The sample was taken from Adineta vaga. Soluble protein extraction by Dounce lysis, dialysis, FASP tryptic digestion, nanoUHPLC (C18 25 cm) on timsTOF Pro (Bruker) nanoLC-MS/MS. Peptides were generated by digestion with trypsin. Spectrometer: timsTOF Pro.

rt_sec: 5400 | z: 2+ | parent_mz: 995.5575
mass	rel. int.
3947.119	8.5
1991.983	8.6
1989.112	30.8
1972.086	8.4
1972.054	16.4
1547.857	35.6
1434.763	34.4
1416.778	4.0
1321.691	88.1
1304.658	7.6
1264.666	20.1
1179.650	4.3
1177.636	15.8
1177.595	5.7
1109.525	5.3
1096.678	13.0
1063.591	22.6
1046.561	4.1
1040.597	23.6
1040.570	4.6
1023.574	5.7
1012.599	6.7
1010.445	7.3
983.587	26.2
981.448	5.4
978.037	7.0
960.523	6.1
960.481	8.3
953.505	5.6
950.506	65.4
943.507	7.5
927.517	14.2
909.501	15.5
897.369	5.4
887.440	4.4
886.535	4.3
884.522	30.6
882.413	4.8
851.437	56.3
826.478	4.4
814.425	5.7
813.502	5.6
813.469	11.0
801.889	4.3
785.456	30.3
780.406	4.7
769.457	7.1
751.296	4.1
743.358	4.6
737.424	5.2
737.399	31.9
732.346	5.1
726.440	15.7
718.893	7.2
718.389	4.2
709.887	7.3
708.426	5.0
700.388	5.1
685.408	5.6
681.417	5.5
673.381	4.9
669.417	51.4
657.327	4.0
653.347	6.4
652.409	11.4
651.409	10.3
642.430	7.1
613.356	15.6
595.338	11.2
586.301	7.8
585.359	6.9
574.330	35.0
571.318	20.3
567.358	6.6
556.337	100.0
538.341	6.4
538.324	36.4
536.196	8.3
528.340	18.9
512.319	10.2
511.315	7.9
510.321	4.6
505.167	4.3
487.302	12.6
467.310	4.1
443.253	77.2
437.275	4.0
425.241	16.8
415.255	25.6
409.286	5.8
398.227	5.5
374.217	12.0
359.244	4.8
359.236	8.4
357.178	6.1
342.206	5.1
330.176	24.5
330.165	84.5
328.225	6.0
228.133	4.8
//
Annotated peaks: 556.337 [b5], 1321.691 [y13], 330.165 [b3], 443.253 [b4], 950.506 [y9], 851.437 [y8], 669.417 [b6], 538.324 [b5-18], 1547.857 [y15], 574.330 [y6], 1434.763 [y14], 737.399 [y7], 415.255 [a4], 1040.597 [b10], 1063.591 [y10], 1264.666 [y12], 528.340 [a5], 425.241 [b4-18], 1177.636 [y11], 726.440 [b7], 909.501 [b9-18], 927.517 [b9], 487.302 [y5], 374.217 [y4], 813.469 [b8], 651.409 [b6-18], 1304.658 [y13-17], 1012.599 [a10], 1023.574 [b10-17], 708.426 [b7-18], 228.133 [internal NI], 1046.561 [y10-17], 1416.778 [b13]
Peptide matches:
1) TLDILLGSNIVNYSLGAAR - 0.99
Formula: C88H148N24O28; Calculated monoisotopic mass: 1989.0895 Da; Precursor mass error: +5.5 ppm; Explained intensity: 63%; Bond coverage: 13 of 18; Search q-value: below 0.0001; From protein: Fe2OG dioxygenase domain-containing protein (XAT740_LOCUS3110, A0A813T2G7); Position in protein: 131-149; Residues whose order the peaks leave open: T1-D3, G16-R19